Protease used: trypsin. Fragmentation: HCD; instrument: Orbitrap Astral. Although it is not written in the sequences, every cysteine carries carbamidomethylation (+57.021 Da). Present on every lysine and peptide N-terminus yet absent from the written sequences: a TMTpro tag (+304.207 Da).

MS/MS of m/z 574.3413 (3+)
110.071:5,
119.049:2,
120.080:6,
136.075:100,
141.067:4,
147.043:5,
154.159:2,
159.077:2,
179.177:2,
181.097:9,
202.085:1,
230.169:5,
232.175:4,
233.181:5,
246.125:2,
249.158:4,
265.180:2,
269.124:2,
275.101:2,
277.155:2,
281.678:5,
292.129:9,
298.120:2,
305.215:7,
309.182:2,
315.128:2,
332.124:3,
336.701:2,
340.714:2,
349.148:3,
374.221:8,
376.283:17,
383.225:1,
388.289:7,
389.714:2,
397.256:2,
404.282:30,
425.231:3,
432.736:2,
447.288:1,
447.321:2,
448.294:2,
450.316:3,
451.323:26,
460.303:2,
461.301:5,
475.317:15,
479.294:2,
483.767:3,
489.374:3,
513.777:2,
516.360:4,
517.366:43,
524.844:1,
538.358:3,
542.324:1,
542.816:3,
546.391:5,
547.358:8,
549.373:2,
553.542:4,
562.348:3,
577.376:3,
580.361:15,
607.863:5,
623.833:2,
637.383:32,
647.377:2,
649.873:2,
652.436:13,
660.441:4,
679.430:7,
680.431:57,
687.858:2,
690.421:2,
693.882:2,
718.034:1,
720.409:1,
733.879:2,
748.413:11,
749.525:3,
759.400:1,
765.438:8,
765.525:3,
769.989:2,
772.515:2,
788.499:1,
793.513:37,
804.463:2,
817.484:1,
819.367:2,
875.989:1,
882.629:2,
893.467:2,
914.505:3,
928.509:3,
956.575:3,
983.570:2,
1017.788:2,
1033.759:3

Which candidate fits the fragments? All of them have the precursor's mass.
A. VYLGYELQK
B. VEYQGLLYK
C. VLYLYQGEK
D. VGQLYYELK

Answer: C
b and y ions matched to peaks: 3 for A, 2 for B, 11 for C and 3 for D.

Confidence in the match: 0.99
What each peak is:
mz,ion
136.08,Y immonium
249.16,internal LY-CO
277.16,internal LY
281.68,y2-H2O^2+
292.13,internal YQ
305.22,tag ion
315.13,internal QGE
349.15,internal YQG
374.22,y4-H2O^2+
376.28,a1
383.23,y4^2+
404.28,b1
451.32,y1
489.37,a2
517.37,b2
562.35,y2-H2O
580.36,y2
637.38,y3
652.44,a3
680.43,b3
748.41,y4-NH3
765.44,y4
793.51,b4
928.51,y5
956.58,b5